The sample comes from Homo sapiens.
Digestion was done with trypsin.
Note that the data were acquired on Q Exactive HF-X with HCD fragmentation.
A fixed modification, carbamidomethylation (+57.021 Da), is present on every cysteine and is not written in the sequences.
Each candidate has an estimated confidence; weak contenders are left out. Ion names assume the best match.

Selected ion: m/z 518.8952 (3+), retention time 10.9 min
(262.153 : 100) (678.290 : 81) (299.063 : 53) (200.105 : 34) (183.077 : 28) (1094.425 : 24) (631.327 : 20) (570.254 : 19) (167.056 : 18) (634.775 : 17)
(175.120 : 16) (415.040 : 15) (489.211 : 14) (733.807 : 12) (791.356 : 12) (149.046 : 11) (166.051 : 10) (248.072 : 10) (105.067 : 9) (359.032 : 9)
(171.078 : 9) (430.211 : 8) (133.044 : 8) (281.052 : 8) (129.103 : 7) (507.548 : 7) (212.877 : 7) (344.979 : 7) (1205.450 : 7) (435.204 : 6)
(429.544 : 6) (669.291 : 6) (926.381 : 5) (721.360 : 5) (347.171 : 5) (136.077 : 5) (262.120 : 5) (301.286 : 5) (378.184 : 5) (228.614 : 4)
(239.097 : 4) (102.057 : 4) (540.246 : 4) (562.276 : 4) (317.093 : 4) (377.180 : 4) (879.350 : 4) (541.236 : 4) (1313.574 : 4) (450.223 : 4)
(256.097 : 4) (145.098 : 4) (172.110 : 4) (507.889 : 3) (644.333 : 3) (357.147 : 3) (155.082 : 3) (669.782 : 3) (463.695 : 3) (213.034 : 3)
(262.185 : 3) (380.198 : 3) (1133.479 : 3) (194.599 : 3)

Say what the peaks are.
[(175.120, "y1"), (262.153, "y2"), (377.180, "y3"), (540.246, "y4"), (669.291, "y5"), (926.381, "y7"), (463.695, "y7^2+"), (570.254, "y9^2+"), (634.775, "y10^2+"), (678.290, "y11^2+"), (200.105, "b2"), (669.782, "y11-NH3^2+"), (733.807, "y12-NH3^2+"), (183.077, "b2-NH3"), (172.110, "a2"), (430.211, "internal SEGR"), (102.057, "immonium E"), (133.044, "immonium C(cam)"), (136.077, "immonium Y")]

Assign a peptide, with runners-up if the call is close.
AQSEGRPCEYN(+0.98)SR (99%)

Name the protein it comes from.
CCN family member 1 (CCN1, O00622), residues 93 to 105.